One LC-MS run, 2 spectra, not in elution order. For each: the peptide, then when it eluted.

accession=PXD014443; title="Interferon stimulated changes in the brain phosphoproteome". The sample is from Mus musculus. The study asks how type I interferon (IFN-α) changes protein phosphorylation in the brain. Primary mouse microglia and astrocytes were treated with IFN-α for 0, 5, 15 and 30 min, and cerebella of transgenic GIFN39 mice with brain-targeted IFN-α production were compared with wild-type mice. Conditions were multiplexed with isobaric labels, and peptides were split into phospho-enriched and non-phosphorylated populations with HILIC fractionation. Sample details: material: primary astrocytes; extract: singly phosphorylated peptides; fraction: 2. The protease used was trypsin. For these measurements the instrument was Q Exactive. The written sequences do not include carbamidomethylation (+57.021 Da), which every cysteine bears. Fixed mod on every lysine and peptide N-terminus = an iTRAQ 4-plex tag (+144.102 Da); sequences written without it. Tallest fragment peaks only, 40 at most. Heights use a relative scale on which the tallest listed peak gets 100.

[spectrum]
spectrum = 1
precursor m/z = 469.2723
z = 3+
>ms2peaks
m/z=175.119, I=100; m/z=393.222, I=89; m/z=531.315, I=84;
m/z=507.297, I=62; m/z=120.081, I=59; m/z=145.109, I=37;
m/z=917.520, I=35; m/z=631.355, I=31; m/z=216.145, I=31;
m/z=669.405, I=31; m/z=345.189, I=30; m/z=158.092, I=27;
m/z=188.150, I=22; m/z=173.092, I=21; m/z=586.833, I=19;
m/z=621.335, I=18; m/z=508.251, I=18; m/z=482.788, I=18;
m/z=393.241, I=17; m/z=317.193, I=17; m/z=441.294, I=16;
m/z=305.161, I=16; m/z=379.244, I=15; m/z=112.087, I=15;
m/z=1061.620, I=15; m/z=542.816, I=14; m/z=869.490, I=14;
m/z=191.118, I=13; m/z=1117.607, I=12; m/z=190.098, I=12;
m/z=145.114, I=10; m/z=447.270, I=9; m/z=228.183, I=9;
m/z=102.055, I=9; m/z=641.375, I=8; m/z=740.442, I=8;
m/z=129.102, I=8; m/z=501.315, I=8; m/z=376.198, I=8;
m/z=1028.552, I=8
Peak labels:
ion	m/z
y1+ +R	175.119
y3+ +AF	393.222
y4+ +D	508.251
y5+ +I	621.335
y6++ +K	447.270
y7++ +A	482.788
y8+ +P	1061.620
y8++	531.315
b1+ +A	216.145
b2+ +E	345.189
b5++ +PAK	393.241
b7++ +ID	507.297
b8++ +A	542.816
y1-NH3+	158.092
y2-NH3+	305.161
y3-NH3+	376.198
y9-H2O++	586.833
a1+	188.150
a2+	317.193
int(PAK)	441.294
int(KID)	501.315
int(PAKID)	669.405
int(PAKIDA)	740.442
imm(E)	102.055
imm(R-NH3)	112.087
imm(F)	120.081
cleaved tag	145.109
What it could be:
#1 AEPAKIDAFR (0.99)
Eluted at 78.3 min

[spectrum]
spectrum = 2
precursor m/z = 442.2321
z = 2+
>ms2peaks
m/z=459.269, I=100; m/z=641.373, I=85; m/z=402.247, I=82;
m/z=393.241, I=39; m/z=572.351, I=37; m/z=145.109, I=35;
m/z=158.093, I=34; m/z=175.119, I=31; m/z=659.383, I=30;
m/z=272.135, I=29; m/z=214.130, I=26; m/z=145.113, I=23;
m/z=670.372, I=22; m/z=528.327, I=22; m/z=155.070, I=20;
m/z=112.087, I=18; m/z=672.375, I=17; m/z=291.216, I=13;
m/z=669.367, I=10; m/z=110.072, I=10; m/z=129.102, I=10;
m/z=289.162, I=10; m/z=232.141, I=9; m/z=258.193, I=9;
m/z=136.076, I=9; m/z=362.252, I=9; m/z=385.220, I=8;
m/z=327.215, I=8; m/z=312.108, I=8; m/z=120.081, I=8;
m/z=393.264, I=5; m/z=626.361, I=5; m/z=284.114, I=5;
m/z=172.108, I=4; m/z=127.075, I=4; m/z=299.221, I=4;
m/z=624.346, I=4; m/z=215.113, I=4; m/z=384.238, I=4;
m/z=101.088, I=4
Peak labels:
ion	m/z
y1+ +R	175.119
y2+ +G	232.141
y3+ +G	289.162
y4+ +L	402.247
y5+ +G	459.269
y6+ +L	572.351
b1+ +S[Phospho]	312.108
y1-NH3+	158.093
y2-H2O+	214.130
y2-NH3+	215.113
y3-NH3+	272.135
y4-NH3+	385.220
b2-H3PO4+	327.215
b3-H3PO4+	384.238
a1+	284.114
parent-H3PO4++	393.241
imm(R-NH3)	112.087
cleaved tag	145.109
What it could be:
#1 S[Phospho]LGLGGR (0.99)
Eluted at 73.1 min